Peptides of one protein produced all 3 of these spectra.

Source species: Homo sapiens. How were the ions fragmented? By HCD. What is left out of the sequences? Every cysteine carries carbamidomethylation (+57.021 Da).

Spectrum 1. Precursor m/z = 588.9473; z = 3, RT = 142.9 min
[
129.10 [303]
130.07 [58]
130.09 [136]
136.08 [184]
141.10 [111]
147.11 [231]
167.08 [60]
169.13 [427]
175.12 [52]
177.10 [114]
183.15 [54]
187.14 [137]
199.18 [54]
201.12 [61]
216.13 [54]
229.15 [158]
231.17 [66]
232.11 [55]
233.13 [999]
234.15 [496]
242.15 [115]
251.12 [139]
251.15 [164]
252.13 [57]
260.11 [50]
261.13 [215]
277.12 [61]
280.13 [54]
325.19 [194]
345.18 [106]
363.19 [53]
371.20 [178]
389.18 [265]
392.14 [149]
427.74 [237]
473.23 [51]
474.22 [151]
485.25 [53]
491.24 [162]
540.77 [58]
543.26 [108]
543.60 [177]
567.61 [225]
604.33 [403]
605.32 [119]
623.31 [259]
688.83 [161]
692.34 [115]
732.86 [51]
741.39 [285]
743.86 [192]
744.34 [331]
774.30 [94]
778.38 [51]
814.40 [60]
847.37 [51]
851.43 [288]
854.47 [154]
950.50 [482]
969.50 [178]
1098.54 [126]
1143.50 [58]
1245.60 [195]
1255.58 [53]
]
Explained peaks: y1-H2O = 129.10 | y1-NH3 = 130.09 | y1 = 147.11 | y2-H2O = 216.13 | int(QM-CO) = 232.11 | a2 = 233.13 | y2 = 234.15 | int(LQ) = 242.15 | int(LH) = 251.15 | int(QM) = 260.11 | b2 = 261.13 | int(FE) = 277.12 | b3-CH4SO = 325.19 | y3-H2O = 345.18 | y3 = 363.19 | y6(2+) = 371.20 | b3 = 389.18 | int(FED) = 392.14 | y7(2+) = 427.74 | y4-H2O = 473.23 | y4-NH3 = 474.22 | y8(2+) = 485.25 | y4 = 491.24 | y9-H2O(2+) = 540.77 | precursor-CH4SO(3+) = 567.61 | y5 = 604.33 | y10(2+) = 623.31 | y11(2+) = 688.83 | y6 = 741.39 | y12-NH3(2+) = 744.34 | y7 = 854.47 | y8 = 969.50 | y9 = 1098.54 | b9-H2O = 1143.50 | y10 = 1245.60
Sequences that fit:
#1 M(+15.99)LQMFEDLHIQESK 0.99

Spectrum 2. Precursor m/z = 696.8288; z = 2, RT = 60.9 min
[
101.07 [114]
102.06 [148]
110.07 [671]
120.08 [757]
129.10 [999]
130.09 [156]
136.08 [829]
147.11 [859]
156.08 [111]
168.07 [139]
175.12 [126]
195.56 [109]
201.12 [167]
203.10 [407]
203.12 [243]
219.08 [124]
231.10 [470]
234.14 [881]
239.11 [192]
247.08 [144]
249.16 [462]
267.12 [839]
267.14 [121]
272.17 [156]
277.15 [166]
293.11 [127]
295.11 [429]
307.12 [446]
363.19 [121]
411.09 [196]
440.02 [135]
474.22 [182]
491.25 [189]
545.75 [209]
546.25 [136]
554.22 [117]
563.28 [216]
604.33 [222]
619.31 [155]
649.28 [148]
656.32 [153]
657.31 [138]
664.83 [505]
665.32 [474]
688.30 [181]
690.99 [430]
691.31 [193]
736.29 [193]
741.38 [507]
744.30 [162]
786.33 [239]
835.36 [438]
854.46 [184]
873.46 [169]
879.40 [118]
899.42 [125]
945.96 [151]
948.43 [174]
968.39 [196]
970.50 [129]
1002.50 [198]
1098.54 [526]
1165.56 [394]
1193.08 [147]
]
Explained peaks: Q immonium = 101.07 | E immonium = 102.06 | H immonium = 110.07 | F immonium = 120.08 | y1-H2O = 129.10 | y1-NH3 = 130.09 | y1 = 147.11 | y2 = 234.14 | a2 = 267.12 | b2 = 295.11 | y3 = 363.19 | y4-NH3 = 474.22 | y4 = 491.25 | y5 = 604.33 | precursor-CH4SO(2+) = 664.83 | precursor-NH3(2+) = 688.30 | y6 = 741.38 | y7 = 854.46 | y9 = 1098.54
Sequences that fit:
#1 M(+15.99)FEDLHIQESK 0.99

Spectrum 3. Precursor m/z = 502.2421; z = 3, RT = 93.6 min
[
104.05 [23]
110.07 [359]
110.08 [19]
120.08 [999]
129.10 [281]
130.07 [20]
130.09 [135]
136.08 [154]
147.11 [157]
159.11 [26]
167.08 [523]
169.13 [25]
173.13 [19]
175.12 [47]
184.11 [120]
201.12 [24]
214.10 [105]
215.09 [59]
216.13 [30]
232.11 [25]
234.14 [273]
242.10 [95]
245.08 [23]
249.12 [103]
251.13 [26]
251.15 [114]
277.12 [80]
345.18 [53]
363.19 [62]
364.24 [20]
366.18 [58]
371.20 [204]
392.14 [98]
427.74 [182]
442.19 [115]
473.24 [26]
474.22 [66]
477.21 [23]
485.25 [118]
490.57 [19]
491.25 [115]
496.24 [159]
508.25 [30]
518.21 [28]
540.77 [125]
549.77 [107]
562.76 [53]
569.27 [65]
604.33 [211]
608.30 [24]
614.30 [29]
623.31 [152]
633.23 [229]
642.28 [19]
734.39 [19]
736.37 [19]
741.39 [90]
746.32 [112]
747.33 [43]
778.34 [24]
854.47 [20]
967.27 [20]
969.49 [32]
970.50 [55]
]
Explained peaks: M immonium = 104.05 | H immonium = 110.07 | F immonium = 120.08 | y1-H2O = 129.10 | y1-NH3 = 130.09 | y1 = 147.11 | y2-H2O = 216.13 | a2 = 232.11 | y2 = 234.14 | b2-H2O = 242.10 | int(ED) = 245.08 | int(FE-CO) = 249.12 | int(LH) = 251.15 | int(FE) = 277.12 | y3-H2O = 345.18 | y3 = 363.19 | int(DLH) = 366.18 | y6(2+) = 371.20 | int(FED) = 392.14 | y7(2+) = 427.74 | b7-H2O(2+) = 442.19 | y4-H2O = 473.24 | y4-NH3 = 474.22 | y8(2+) = 485.25 | y4 = 491.25 | precursor-H2O(3+) = 496.24 | int(HIQE) = 508.25 | b4-H2O = 518.21 | y9-H2O(2+) = 540.77 | y9(2+) = 549.77 | b9-H2O(2+) = 562.76 | y5 = 604.33 | y10-H2O(2+) = 614.30 | y10(2+) = 623.31 | b5-H2O = 633.23 | y6 = 741.39 | b6-H2O = 746.32 | y7 = 854.47 | y8 = 969.49
Sequences that fit:
#1 QMFEDLHIQESK 0.99

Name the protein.
Multimerin-1 (MMRN1, Q13201).

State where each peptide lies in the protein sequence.
MLQMFEDLHIQESK (560-573), QMFEDLHIQESK (562-573), MFEDLHIQESK (563-573).

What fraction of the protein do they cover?
The peptides cover 14 of the 1228 residues, i.e. 1%.